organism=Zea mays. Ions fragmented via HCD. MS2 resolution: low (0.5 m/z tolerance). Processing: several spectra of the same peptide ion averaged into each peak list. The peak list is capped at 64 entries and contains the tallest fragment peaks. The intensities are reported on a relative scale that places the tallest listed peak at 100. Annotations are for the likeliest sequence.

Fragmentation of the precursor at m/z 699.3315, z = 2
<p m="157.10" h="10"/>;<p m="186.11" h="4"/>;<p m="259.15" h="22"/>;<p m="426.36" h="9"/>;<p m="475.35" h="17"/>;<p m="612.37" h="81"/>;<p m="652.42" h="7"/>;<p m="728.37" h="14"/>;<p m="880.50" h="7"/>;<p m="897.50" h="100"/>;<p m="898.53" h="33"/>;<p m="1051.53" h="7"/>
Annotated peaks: y3 (475.35) | y4 (612.37) | y7 (897.50) | b3 (259.15) | y1-H2O (157.10) | y7-NH3 (880.50) | y7 iso1 (898.53)
Peptide matches:
1. SNGEIAVDHYHR (fairly confident)
Elemental formula: C59H88N20O20; Monoisotopic mass: 1396.6484 Da; Explained intensity: 87%; Cleavages seen: 4 of 11; Order not shown by the fragments: S1-G3, E4-I5, A6-D8, Y10-R12